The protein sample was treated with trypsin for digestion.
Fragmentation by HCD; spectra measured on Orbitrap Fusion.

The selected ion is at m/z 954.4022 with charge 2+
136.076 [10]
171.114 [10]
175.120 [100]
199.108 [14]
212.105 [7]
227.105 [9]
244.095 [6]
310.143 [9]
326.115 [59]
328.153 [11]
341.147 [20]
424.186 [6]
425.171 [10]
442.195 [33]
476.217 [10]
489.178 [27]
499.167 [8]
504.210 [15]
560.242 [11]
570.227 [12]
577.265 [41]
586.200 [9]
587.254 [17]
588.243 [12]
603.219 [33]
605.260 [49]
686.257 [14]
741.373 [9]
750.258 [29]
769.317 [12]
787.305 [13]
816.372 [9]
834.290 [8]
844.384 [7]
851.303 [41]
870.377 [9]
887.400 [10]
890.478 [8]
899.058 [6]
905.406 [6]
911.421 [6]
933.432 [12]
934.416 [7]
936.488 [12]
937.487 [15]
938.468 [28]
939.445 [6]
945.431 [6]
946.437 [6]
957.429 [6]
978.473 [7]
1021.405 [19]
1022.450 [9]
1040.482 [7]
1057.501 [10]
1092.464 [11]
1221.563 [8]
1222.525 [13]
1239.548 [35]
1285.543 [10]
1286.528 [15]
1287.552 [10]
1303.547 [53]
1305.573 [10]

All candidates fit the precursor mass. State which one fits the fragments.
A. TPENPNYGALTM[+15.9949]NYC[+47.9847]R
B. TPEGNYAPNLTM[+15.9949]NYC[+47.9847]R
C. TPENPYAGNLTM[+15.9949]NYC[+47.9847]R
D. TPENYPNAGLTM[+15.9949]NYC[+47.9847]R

D, i.e. TPENYPNAGLTM[+15.9949]NYC[+47.9847]R.

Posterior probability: 90%
Fragment annotation:
| m/z | ion |
|---|---|
| 136.076 | immonium Y |
| 171.114 | a2 |
| 175.120 | y1 |
| 199.108 | b2 |
| 212.105 | int. PN |
| 227.105 | int. PE |
| 244.095 | int. EN |
| 310.143 | b3-H2O |
| 326.115 | y2 |
| 328.153 | b3 |
| 341.147 | int. PEN |
| 424.186 | b4-H2O |
| 425.171 | b4-NH3 |
| 442.195 | b4 |
| 476.217 | int. LTM[+15.9949]N |
| 489.178 | y3 |
| 504.210 | int. PENY |
| 577.265 | a5 |
| 586.200 | y4-NH3 |
| 587.254 | b5-H2O |
| 603.219 | y4 |
| 605.260 | b5 |
| 686.257 | y5-CH4SO |
| 750.258 | y5 |
| 787.305 | y6-CH4SO |
| 834.290 | y6-NH3 |
| 851.303 | y6 |
| 870.377 | b8-NH3 |
| 887.400 | b8 |
| 1021.405 | y8 |
| 1040.482 | b10-NH3 |
| 1057.501 | b10 |
| 1092.464 | y9 |
| 1239.548 | y11-CH4SO |
| 1285.543 | y11-H2O |
| 1286.528 | y11-NH3 |
| 1287.552 | b12-H2O |
| 1303.547 | y11 |
| 1305.573 | b12 |